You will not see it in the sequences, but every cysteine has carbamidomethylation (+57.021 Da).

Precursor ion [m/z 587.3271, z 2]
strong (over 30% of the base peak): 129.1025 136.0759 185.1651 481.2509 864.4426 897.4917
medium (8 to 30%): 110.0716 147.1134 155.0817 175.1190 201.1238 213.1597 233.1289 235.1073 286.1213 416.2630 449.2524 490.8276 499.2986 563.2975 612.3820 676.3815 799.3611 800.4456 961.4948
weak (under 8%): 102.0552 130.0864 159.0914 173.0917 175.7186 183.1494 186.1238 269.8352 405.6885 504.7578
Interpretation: IVPGMIM(ox)GALR
Match confidence: 80%
Other possibilities: IVPGMLM(ox)GALR (20%)
Peak assignments under the best match:
y1: 175.1190
y4: 416.2630
y5: 563.2975
y6: 676.3815
y8: 864.4426
y9: 961.4948
y9++: 481.2509
b2: 213.1597
y5-CH4SO: 499.2986
y6-CH4SO: 612.3820
y8-CH4SO: 800.4456
y9-CH4SO: 897.4917
y9-CH4SO++: 449.2524
a2: 185.1651
internal-PG: 155.0817
internal-PGM: 286.1213

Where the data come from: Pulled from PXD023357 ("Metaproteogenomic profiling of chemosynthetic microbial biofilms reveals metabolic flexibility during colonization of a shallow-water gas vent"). Recorded for this sample: organism: microbial mat metagenome (Epsilon- and Gammaproteobacteria); material: filamentous microbial biofilm; setting: shallow-water marine gas vent, about 3 m depth; extract: total protein, Laemmli buffer and urea, in-gel trypsin digest; method: label-free nanoLC-MS/MS, C18, Q Exactive HF, data-dependent acquisition. The enzyme used for digestion was trypsin.